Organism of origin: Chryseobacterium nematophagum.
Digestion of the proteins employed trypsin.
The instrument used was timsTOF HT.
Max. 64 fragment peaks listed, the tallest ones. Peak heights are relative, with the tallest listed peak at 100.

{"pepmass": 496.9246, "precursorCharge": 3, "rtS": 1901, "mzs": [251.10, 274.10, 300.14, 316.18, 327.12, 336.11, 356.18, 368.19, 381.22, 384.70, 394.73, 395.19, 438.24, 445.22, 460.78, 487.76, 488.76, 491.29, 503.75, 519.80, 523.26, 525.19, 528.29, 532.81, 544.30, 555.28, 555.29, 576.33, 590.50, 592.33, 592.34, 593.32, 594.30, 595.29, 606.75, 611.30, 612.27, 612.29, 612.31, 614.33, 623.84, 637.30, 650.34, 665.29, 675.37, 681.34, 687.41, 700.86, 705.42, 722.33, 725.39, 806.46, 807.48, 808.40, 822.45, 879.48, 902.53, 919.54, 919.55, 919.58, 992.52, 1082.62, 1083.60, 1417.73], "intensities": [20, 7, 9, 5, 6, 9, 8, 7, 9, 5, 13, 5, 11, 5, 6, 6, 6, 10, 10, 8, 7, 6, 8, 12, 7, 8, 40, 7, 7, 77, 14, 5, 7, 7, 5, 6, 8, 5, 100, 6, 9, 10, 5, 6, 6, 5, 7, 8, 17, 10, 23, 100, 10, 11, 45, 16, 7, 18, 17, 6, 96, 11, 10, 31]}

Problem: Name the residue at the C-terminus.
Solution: Residue: lysine (K).

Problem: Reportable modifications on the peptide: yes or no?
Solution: No, nothing to report.

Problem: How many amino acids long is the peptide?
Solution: It contains 13 residues.

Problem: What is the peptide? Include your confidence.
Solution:
1) AGDYYLTITESKK | 0.99

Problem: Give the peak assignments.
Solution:
394.73 → y7-H2O 2+
491.29 → y4
532.81 → y9-H2O 2+
592.33 → y5
614.33 → y10-H2O 2+
665.29 → b6-H2O
687.41 → y6-H2O
700.86 → y12-NH3 2+
705.42 → y6
806.46 → y7
902.53 → y8-NH3
919.54 → y8
1082.62 → y9
1417.73 → y12

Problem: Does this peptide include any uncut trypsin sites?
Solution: Yes; the enzyme missed 1, after K12.

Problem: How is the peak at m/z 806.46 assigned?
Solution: The identity of the m/z 806.46 peak is y7: the last 7 residues (TITESKK), charge 1+.